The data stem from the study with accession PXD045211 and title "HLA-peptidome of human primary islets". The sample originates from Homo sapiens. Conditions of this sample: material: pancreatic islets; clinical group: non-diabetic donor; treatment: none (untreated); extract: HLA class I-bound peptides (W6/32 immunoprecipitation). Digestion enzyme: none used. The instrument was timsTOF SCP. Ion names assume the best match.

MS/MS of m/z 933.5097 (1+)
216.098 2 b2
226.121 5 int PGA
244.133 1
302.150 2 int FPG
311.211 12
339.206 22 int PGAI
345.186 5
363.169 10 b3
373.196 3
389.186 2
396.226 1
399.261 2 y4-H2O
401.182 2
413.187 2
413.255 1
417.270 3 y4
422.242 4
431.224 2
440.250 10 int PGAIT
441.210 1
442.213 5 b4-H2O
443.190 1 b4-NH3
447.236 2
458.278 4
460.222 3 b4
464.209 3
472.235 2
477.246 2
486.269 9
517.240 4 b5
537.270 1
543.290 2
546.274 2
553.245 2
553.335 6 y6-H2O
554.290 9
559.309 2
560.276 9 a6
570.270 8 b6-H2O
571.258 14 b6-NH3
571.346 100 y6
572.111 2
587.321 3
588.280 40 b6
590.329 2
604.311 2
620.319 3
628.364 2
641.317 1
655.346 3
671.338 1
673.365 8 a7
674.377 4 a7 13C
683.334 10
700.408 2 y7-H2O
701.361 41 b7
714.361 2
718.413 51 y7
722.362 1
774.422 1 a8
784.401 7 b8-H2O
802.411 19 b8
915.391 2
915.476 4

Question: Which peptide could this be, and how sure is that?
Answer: {"SQFPGAITL": 0.99}

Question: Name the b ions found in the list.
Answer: b2, b3, b4, b5, b6, b7 and b8.

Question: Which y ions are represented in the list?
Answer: y4, y6 and y7.

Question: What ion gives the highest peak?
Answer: Identity of m/z 571.346: y6 - the last 6 residues (PGAITL), charge 1+.

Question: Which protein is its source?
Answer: Esterase OVCA2 (OVCA2, Q8WZ82), residues 192 to 200.